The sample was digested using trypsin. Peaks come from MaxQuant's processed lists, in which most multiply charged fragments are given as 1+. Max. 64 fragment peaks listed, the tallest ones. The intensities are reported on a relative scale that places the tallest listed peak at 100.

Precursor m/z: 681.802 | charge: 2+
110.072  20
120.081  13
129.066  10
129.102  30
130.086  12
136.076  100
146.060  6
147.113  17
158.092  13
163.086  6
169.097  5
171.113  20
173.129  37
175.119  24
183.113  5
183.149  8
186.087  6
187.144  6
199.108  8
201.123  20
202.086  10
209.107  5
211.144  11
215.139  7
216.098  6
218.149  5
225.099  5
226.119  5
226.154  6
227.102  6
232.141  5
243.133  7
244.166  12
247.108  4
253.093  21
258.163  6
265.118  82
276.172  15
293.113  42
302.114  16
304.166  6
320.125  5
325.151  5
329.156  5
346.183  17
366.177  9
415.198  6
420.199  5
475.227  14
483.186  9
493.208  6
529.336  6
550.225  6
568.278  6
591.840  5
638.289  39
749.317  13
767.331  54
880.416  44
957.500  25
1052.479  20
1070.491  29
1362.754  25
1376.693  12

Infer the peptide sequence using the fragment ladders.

For the precursor at m/z 681.802 in charge state 2+, the neutral mass is 1361.589 Da.

Reading from the C-terminal end, the y series starts at water plus a proton (19.018):
y1 175.119: +156.101 = R
y2 232.141: +57.022 = G
y3 346.183: +114.042 = N
y4 475.227: +129.044 = E
y5 638.289: +163.062 = Y
y6 767.331: +129.042 = E
y7 880.416: +113.085 = L/I
y8 1070.491: +190.075 = W(+3.99)
Step from the final y ion to the whole peptide (MH+): 292.11 = a gap (could be E + Y, in either order)

b ladder as read from the N-terminus, with a proton (1.007) as the base:
b2 293.113: +292.106 = a gap (could be E + Y, in either order)
b3 483.186: +190.073 = W(+3.99)

Partial sequence: [gap 292.106]W(kyn)LEYENGR. Read L as L or I.

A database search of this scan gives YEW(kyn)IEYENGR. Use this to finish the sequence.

- YE: calculated 292.106, observed 292.106
Whole peptide: calculated 1361.589 Da, measured 1361.589.

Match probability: 0.90
Peak identities: Y immonium at 136.08, y(1)-NH3+ at 158.09, y(1)+ at 175.12, int. IE-CO at 215.14, y(2)+ at 232.14, int. IE at 243.13, a(2)+ at 265.12, int. W(kyn)I-CO at 276.17, b(2)+ at 293.11, int. EW(kyn)-H2O at 302.11, int. W(kyn)I at 304.17, int. EW(kyn) at 320.13, y(3)-NH3+ at 329.16, y(3)+ at 346.18, y(4)+ at 475.23, b(3)+ at 483.19, y(5)+ at 638.29, y(6)-H2O+ at 749.32, y(6)+ at 767.33, y(7)+ at 880.42, y(8)-H2O+ at 1052.48, y(8)+ at 1070.49